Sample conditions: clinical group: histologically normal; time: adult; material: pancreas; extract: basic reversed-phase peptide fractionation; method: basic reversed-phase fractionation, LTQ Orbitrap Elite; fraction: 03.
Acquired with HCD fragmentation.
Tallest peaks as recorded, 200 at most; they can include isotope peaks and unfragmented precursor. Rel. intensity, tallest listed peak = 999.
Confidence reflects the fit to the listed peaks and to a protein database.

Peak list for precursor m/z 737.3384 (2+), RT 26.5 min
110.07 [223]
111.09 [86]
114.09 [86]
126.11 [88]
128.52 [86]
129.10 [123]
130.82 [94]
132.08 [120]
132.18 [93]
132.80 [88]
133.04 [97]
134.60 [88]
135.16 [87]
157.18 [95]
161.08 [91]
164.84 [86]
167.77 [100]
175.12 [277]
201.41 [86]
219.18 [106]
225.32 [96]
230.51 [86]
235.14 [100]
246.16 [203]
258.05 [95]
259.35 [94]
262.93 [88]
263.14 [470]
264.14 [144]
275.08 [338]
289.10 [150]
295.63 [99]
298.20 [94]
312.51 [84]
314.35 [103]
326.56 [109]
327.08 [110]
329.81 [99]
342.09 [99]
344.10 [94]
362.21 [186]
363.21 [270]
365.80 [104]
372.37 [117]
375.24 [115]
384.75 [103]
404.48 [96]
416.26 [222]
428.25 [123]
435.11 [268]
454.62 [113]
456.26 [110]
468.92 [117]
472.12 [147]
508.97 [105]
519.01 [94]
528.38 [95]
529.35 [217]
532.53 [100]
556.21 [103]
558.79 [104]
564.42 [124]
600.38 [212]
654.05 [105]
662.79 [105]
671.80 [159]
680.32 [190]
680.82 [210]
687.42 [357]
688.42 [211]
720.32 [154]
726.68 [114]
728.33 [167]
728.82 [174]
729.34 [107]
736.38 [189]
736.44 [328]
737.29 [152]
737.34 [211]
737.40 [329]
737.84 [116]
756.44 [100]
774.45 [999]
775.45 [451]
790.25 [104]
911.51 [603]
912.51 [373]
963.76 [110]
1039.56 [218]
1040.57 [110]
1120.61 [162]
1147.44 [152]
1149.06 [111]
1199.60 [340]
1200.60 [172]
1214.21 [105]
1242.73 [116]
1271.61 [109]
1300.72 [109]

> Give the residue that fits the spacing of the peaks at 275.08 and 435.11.
The peaks are 160.03 apart, matching cysteine (C) with carbamidomethylation with residue mass 160.03.

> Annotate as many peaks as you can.
175.12: y1+ +R, 246.16: y2+ +A, 416.26: y4+ +GL, 529.35: y5+ +L, 600.38: y6+ +A, 687.42: y7+ +S, 774.45: y8+ +S, 911.51: y9+ +H, 456.26: y9++, 1039.56: y10+ +Q, 1199.60: y11+ +C(cam), 680.32: y12++ +C(cam), 275.08: b2+ +NC(cam), 435.11: b3+ +C(cam), 756.44: y8-H2O+, 671.80: y12-NH3++, 258.05: b2-NH3+, 728.33: prec-H2O++, 728.82: prec-NH3++, 737.34: prec++, 289.10: int. C(cam)Q, 110.07: imm. H, 133.04: imm. C(cam), 680.82: y12++ 13C, 688.42: y7+ 13C, 737.84: prec++ 13C, 775.45: y8+ 13C, 912.51: y9+ 13C, 1040.57: y10+ 13C, 1200.60: y11+ 13C

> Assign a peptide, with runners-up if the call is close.
  NC(cam)C(cam)QHSSALGLAR (prob. 99%)

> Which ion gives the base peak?
The identity of the m/z 774.45 peak is y8+: the last 8 residues (SSALGLAR), charge 1+.

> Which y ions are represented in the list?
y1, y2, y4, y5, y6, y7, y8, y9, y10, y11 and y12.

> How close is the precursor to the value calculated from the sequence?
m/z calculated: 737.3379. Resulting error: +0.7 ppm.